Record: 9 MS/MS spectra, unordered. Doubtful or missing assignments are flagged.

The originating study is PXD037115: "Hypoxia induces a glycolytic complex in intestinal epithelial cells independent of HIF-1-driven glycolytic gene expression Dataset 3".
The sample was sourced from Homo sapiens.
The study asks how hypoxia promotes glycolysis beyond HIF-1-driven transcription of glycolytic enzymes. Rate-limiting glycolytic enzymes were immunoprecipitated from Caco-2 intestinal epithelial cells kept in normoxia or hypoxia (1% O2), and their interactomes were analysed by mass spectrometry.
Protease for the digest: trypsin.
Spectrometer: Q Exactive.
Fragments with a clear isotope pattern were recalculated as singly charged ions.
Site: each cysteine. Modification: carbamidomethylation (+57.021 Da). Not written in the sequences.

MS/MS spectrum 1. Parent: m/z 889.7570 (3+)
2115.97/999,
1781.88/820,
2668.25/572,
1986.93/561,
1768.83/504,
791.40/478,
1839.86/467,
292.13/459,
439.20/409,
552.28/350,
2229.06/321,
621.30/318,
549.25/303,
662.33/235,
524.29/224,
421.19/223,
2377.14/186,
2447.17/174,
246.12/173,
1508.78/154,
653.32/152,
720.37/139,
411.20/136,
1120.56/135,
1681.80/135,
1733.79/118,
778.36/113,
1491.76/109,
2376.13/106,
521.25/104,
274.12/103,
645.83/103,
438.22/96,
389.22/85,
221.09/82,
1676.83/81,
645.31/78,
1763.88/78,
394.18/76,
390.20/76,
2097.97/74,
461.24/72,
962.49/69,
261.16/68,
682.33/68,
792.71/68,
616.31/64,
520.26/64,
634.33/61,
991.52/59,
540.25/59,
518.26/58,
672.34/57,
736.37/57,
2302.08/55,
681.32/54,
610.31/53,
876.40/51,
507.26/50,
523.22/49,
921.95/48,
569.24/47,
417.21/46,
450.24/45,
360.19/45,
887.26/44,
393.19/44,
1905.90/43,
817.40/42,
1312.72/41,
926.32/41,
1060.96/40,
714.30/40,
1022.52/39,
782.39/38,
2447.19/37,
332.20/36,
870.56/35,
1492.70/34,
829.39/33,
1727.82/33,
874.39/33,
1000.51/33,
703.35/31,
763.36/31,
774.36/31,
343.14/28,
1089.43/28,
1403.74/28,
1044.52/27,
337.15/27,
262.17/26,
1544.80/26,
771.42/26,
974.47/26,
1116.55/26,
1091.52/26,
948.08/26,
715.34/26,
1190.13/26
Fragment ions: 778.36 y6, 962.49 y8 +AL, 1091.52 y9 +E, 610.31 y10(2+) +K, 645.83 y11(2+) +A, 703.35 y12(2+) +D, 1681.80 y14 +FE, 1768.83 y15 +S, 1839.86 y16 +A, 1986.93 y17 +F, 2115.97 y18 +E, 2229.06 y19 +I, 2376.13 y20 +F, 792.71 y20(3+), 2447.17 y21 +A, 221.09 b2 +GY, 292.13 b3 +A, 439.20 b4 +F, 552.28 b5 +I, 681.32 b6 +E, 876.40 y15-17(2+), 2097.97 y18-18, 421.19 b4-18, 411.20 a4, 524.29 a5, 653.32 a6, 261.16 internal FI, 332.20 internal AFI, 390.20 internal FIE, 461.24 internal AFIE, 2377.14 y20 isotope
Suggested sequence: GYAFIEFASFEDAKEALNSCNKR 0.99
Molecular formula: C118H175N31O38S | Bonds covered: 14 of 22

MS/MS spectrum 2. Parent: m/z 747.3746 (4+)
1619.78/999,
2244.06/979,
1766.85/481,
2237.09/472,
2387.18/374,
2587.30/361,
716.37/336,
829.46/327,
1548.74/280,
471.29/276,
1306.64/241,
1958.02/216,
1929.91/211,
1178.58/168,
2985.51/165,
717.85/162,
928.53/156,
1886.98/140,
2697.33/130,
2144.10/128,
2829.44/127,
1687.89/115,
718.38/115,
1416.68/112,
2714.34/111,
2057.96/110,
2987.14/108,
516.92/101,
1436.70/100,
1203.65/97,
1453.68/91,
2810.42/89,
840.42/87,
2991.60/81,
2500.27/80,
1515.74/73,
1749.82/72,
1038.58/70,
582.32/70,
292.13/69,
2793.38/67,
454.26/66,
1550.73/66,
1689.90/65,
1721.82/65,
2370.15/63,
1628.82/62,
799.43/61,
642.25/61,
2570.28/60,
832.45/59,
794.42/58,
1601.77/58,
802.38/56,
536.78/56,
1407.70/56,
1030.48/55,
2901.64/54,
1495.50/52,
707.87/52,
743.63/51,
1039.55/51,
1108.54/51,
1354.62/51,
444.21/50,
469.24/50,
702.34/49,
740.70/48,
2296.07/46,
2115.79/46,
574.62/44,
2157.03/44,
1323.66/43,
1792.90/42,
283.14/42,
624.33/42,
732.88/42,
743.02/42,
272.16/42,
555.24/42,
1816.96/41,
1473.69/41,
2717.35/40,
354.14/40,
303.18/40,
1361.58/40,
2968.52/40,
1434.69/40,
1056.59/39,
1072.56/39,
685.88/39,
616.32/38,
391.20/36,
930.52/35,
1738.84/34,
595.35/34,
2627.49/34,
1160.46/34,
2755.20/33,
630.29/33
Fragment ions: 1072.56 y9, 536.78 y9(2+), 685.88 y12(2+) +GKL, 1687.89 y15 +TTD, 1886.98 y17 +AQ, 1958.02 y18 +A, 2144.10 y19 +W, 2387.18 y21 +NE, 2500.27 y22 +I, 2587.30 y23 +S, 707.87 y25(4+) +LQ, 272.16 b3 +SAL, 2370.15 y21-17, 2570.28 y23-17, 2697.33 y24-18, 2810.42 y25-18, 469.24 b5-18, 582.32 b6-18, 444.21 internal SINE
Suggested sequence: SALQSINEWAAQTTDGKLPEVTKDVER 0.90
Molecular formula: C128H208N36O46 | Bonds covered: 11 of 26

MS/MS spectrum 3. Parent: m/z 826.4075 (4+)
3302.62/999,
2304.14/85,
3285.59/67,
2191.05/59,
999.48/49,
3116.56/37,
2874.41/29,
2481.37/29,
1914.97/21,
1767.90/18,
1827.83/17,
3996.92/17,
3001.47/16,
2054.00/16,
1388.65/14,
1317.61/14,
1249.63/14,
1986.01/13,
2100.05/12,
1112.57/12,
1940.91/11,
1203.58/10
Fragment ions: 999.48 y8, 1112.57 y9 +L, 1249.63 y10 +H, 1767.90 y14, 1914.97 y15 +F, 1986.01 y16 +A, 2100.05 y17 +N, 2874.41 y23, 3116.56 y25 +NK, 1203.58 b10, 1317.61 b11 +N, 1388.65 b12 +A, 1827.83 b15 +FYE, 1940.91 b16 +I, 2054.00 b17 +L, 2191.05 b18 +H, 2304.14 b19 +L, 3302.62 precursor
Suggested sequence: ADNKFNKEQQNAFYEILHLPNLNEEQR 0.90
Molecular formula: C145H220N42O47 | Bonds covered: 11 of 26

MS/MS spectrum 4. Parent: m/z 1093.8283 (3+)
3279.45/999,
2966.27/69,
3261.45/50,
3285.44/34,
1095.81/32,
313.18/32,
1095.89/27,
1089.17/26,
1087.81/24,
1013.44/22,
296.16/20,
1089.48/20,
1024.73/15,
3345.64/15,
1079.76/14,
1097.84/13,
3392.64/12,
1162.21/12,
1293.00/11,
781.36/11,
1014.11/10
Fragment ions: no ion series assigned
Suggested sequence: no reliable match

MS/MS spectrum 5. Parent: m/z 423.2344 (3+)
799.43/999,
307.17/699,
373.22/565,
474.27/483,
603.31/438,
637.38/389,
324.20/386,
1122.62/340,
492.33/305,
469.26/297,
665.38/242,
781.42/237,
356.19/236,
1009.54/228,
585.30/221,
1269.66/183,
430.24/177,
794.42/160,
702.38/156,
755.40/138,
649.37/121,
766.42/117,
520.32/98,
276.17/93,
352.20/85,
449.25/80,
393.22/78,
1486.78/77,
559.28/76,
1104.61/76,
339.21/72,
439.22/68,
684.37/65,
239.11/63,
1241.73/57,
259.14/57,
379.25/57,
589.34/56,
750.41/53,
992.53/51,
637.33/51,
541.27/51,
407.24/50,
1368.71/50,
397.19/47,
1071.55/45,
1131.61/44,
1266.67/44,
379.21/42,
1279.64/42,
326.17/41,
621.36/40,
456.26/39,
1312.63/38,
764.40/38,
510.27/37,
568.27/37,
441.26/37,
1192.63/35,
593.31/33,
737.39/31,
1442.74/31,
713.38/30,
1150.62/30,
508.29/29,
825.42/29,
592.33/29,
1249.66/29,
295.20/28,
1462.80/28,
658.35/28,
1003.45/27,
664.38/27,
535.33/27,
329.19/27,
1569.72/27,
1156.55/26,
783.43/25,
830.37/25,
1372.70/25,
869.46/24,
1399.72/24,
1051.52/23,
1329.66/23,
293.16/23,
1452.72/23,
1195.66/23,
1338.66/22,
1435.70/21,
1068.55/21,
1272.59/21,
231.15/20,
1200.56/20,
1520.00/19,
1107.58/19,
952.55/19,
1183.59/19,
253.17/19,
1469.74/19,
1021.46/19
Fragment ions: no ion series assigned
Suggested sequence: no confident match

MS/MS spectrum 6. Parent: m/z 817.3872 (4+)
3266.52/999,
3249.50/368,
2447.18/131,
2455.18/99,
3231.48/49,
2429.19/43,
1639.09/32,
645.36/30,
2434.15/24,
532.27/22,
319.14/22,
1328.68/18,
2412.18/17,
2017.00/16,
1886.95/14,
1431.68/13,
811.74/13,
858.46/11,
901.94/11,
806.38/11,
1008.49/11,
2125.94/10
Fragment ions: no ion series assigned
Suggested sequence: not identified

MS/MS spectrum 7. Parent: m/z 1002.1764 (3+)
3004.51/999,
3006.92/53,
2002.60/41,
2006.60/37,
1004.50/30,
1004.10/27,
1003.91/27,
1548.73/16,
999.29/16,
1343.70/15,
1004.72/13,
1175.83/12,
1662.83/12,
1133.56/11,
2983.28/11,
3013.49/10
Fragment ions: 1133.56 y10, 1343.70 y12 +PL, 1548.73 b13, 3004.51 precursor
Suggested sequence: SKESEVFYELAHQLPLPHNVSSHLDK 0.60

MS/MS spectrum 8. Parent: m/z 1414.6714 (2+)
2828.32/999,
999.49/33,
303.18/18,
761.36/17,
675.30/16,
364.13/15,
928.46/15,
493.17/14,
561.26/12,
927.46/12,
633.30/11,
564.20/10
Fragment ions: 303.18 y2 +QR, 561.26 y4 +EE, 675.30 y5 +N, 999.49 y8 +PNL, 633.30 b5, 761.36 b6 +Q, 2828.32 precursor
Suggested sequence: FNKDQQSAFYEILNMPNLNEEQR 0.90
Molecular formula: C123H186N34O41S | Bonds covered: 6 of 22

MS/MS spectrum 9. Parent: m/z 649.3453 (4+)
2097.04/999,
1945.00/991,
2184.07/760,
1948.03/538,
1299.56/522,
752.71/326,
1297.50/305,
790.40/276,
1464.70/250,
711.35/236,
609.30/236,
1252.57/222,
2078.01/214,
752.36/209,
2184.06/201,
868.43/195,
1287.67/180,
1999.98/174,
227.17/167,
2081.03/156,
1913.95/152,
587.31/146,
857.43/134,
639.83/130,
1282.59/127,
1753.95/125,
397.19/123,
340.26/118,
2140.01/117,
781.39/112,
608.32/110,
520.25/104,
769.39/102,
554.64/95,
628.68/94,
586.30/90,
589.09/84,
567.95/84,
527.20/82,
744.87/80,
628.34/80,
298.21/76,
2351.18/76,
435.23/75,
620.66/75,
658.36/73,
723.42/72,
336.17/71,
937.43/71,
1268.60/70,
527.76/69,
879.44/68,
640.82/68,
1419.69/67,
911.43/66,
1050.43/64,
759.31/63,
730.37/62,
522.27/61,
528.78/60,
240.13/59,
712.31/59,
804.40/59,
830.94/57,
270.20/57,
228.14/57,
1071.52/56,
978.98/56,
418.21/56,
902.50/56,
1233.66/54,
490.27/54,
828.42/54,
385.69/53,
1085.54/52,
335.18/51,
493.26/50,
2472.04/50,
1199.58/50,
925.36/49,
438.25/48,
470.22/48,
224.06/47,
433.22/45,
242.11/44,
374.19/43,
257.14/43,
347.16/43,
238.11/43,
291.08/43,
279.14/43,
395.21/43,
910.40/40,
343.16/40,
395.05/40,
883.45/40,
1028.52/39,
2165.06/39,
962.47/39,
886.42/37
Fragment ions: 435.23 y3 +PYR, 522.27 y4 +S, 609.30 y5 +S, 781.39 y7 +AT, 868.43 y8 +S, 1199.58 y11 +ETT, 1464.70 y13 +HK, 1999.98 y18, 2097.04 y19 +P, 2184.07 y20 +S, 752.36 y21(3+) +A, 227.17 b2 +IL, 340.26 b3 +I, 418.21 y3-17, 2351.18 y22-17, 1028.52 b20-17(2+), 298.21 internal LIA, 336.17 internal PTH, 347.16 internal SATS, 520.25 internal PSPTH
Suggested sequence: ILIASPSPTHIHKETTSATSSPYR 0.99
Molecular formula: C114H184N32O37 | Bonds covered: 12 of 23